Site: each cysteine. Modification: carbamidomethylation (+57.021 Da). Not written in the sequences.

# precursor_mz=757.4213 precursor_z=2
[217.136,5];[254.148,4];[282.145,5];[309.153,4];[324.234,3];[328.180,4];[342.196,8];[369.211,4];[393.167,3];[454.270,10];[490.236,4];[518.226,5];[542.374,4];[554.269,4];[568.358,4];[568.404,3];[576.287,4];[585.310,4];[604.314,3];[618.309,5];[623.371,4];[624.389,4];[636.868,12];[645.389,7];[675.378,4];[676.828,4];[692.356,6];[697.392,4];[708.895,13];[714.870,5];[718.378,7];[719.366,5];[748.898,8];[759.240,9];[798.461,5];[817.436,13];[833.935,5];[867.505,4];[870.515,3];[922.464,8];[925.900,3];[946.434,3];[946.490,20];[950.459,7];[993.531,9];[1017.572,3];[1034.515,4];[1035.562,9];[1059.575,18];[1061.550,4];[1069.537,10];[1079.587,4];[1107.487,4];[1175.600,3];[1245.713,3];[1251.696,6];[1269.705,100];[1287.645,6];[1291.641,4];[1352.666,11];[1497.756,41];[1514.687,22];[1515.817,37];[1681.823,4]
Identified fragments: {"y5": 718.378, "y6": 817.436, "y7": 946.490, "y8": 1059.575, "y10": 1269.705, "b5": 568.358, "b6": 697.392, "b8": 867.505, "y10-H2O": 1251.696, "a2": 217.136, "p-NH3(2+)": 748.898}
Candidate: MLPLLEVAEK[hydroxyisobutyryl]ER
Chance of being right: 85%
Elemental formula: C67H116N16O21S; Bond coverage: 6 of 11; Organism: Mus musculus; Measured neutral mass: 1512.828 Da

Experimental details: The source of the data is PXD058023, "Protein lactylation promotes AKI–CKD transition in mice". The sample is from Mus musculus. Conditions of this sample: material: kidney. The digest was prepared with trypsin. Acquisition instrument: timsTOF Pro. Note that fragments of known charge are reported as if singly charged.